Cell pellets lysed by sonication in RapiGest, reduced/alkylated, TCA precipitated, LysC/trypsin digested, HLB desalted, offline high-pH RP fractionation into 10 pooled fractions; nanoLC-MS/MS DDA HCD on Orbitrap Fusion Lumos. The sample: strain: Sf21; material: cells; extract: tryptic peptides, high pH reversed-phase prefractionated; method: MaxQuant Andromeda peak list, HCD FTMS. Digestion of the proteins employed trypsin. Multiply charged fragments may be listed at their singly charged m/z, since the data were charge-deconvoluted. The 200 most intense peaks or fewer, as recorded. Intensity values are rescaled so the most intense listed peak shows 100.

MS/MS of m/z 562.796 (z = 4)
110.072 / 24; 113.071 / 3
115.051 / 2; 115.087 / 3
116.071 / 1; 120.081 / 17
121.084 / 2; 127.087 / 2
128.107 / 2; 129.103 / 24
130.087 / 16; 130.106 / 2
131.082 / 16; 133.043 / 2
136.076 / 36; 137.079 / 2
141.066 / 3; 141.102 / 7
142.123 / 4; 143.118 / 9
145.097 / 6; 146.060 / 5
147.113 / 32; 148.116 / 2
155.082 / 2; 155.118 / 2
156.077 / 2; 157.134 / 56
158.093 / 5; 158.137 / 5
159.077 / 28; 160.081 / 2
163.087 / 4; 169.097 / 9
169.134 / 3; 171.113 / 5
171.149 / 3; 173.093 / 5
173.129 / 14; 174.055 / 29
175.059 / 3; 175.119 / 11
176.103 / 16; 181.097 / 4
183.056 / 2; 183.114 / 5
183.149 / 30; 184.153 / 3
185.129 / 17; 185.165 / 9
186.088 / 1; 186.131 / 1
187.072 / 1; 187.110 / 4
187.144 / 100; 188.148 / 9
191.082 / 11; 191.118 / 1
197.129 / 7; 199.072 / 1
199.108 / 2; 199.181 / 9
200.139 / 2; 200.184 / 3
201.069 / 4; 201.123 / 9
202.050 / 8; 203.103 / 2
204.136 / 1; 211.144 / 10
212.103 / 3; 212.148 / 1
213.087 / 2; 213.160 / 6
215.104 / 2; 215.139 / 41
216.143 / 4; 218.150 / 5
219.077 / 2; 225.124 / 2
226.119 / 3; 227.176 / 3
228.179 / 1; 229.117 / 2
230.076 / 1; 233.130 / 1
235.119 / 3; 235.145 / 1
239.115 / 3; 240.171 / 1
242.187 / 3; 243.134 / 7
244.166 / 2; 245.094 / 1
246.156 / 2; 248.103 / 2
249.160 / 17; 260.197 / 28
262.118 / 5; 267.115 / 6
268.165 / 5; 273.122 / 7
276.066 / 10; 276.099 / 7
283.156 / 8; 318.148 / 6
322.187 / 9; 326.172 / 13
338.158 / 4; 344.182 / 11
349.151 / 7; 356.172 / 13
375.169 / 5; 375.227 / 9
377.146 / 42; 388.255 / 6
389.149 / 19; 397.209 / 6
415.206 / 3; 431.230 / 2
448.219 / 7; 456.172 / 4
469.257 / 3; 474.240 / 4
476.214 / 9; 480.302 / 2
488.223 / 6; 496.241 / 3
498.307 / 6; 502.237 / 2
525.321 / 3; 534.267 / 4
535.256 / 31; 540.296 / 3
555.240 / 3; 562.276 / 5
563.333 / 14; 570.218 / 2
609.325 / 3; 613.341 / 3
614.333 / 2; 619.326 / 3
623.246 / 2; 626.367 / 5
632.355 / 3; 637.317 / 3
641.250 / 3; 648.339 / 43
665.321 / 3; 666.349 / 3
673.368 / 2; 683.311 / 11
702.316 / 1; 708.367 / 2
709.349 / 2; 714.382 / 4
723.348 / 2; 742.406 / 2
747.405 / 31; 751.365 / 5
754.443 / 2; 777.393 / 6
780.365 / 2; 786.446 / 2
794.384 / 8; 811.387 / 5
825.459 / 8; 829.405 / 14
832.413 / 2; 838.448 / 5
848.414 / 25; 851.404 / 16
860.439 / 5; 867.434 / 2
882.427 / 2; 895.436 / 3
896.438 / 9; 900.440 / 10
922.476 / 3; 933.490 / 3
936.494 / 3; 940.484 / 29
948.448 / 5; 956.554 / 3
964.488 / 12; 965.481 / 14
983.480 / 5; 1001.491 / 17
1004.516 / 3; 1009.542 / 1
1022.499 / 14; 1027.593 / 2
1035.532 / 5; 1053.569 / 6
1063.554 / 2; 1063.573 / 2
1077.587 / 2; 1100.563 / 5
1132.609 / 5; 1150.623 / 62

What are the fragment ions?
a2 = 157.134; y1 = 147.113; y2 = 260.197; imm. H = 110.072; y1-18 = 129.103; y9 = 1001.491; b2 = 185.129; imm. F = 120.081; y1-17 = 130.087; y7 = 829.405; b9 = 964.488; y8 = 900.440; y4 = 498.307; b10 = 1035.532; a2+i = 158.137; y7-18 = 811.387; y9-18 = 983.480; y10 = 1100.563; a9 = 936.494; b5 = 540.296; y7(2+) = 415.206; y2-18 = 242.187; y8-18 = 882.427; b8 = 867.434; y1+i = 148.116; imm. F+i = 121.084; y1-18+i = 130.106; b2+i = 186.131

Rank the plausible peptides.
- ALAFHPTEPALVTASEDHTLK	99%

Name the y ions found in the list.
y1, y2, y4, y7, y8, y9 and y10.

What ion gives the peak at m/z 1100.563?
m/z: 1100.563 | Ion: y10 | Description: the last 10 residues (VTASEDHTLK), charge 1+